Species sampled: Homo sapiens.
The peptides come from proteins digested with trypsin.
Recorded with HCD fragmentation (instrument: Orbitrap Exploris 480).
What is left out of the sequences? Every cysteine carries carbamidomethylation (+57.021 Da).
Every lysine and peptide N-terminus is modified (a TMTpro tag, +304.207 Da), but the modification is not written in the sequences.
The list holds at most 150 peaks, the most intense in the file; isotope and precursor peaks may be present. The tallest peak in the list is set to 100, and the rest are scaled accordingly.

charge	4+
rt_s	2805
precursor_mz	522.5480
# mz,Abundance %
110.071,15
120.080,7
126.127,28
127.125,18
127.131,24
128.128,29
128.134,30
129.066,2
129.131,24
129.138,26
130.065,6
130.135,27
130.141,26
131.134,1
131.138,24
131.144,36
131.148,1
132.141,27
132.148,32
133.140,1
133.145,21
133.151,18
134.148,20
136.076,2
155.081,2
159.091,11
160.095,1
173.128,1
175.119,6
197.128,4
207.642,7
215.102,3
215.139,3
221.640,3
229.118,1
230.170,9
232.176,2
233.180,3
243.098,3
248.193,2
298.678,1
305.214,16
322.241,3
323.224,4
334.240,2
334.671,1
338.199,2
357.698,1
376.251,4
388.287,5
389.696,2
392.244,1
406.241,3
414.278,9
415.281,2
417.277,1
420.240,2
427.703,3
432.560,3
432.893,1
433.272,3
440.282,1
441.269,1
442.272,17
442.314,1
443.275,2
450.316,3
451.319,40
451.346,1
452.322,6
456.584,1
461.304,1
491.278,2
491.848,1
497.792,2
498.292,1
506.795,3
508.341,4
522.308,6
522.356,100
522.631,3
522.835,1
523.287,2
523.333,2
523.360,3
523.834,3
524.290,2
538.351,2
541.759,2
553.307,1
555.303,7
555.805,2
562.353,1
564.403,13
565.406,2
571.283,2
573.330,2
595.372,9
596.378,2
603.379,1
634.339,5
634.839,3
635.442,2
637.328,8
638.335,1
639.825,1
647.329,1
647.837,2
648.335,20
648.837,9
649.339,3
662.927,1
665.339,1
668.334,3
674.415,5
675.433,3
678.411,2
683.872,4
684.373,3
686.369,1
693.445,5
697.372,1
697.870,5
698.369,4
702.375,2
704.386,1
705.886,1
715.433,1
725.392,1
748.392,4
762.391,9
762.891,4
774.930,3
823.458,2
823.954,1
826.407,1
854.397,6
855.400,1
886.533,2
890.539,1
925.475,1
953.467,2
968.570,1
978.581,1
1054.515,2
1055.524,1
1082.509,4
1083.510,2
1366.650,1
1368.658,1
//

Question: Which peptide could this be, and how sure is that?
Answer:
1) HPGELRN[Deamidated]GQ[Deamidated]VEIK [very high, 99%]

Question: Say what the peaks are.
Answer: 110.071 imm(H), 126.127 reporter ion, 127.125 reporter ion, 127.131 reporter ion, 128.128 reporter ion, 128.134 reporter ion, 129.131 reporter ion, 129.138 reporter ion, 130.135 reporter ion, 130.141 reporter ion, 131.134 reporter ion, 131.138 reporter ion, 131.144 reporter ion, 131.148 reporter ion, 132.141 reporter ion, 132.148 reporter ion, 133.140 reporter ion, 133.145 reporter ion, 133.151 reporter ion, 134.148 reporter ion, 155.081 int. PG, 221.640 b1++, 229.118 int. Q[Deamidated]V, 298.678 b3++, 305.214 tag ion, 414.278 a1, 415.281 a1 M+1, 432.560 b9+++, 432.893 b9+++ M+1, 442.272 b1, 443.275 b1 M+1, 451.319 y1, 452.322 y1 M+1, 497.792 b6++, 498.292 b6++ M+1, 553.307 int. PGELR, 555.303 b7++, 555.805 b7++ M+1, 564.403 y2, 565.406 y2 M+1, 639.825 b9-NH3++, 648.335 b9++, 648.837 b9++ M+1, 649.339 b9++ M+2, 668.334 int. PGELRN[Deamidated], 675.433 y3-H2O, 693.445 y3, 697.870 b10++, 698.369 b10++ M+1, 725.392 b4, 762.391 b11++, 762.891 b11++ M+1, 774.930 y11++, 823.458 y12++, 823.954 y12++ M+1, 978.581 y6

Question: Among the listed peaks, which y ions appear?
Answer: y1, y2, y3, y6, y11 and y12.